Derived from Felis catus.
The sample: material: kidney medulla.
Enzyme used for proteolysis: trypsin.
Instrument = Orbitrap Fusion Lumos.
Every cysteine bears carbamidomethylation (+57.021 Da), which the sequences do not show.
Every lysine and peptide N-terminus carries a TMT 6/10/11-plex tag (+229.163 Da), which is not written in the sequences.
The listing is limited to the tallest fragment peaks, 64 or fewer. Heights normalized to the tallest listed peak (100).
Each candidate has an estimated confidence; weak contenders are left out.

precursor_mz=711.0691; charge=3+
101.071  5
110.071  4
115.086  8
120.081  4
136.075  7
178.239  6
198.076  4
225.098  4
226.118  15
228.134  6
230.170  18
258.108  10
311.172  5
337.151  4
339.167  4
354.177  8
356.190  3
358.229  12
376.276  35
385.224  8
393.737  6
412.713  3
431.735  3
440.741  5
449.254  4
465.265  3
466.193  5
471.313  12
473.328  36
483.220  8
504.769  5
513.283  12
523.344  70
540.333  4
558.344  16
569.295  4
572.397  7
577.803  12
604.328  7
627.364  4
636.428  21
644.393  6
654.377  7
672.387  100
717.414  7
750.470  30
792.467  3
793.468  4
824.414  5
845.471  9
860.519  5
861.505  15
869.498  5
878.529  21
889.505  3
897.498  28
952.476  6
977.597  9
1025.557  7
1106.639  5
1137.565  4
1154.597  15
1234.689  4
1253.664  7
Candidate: QLSNPQQEVQNIFK
Confidence: firm
Modified residues: only the fixed ones
Elemental formula: C89[13C]8H157N23[15N]2O28
Monoisotopic mass: 2130.1839 Da
Mass error: +0.7 ppm
Backbone bonds with an ion: 12 of 13
Protein match: AP-2 complex subunit alpha (AP2A2, A0ABI7W4J1)
Location: 839-852
Taxon: Felis catus
Stretches of unproven order: P5-Q6
Peaks accounted for: 376.276 (y1+), 523.344 (y2+), 636.428 (y3+), 750.470 (y4+), 878.529 (y5+), 977.597 (y6+), 1106.639 (y7+), 1234.689 (y8+), 358.229 (b1+), 471.313 (b2+), 558.344 (b3+), 672.387 (b4+), 897.498 (b6+), 1025.557 (b7+), 1154.597 (b8+), 1253.664 (b9+), 861.505 (y5-NH3+), 540.333 (b3-H2O+), 654.377 (b4-H2O+), 1137.565 (b8-NH3+), 644.393 (a4+), 869.498 (a6+), 226.118 (int(PQ)), 228.134 (int(VQ)), 258.108 (int(QE)), 354.177 (int(PQQ)), 356.190 (int(QNI)), 483.220 (int(PQQE)), 101.071 (immonium Q), 120.081 (immonium F), 230.170 (intact tag)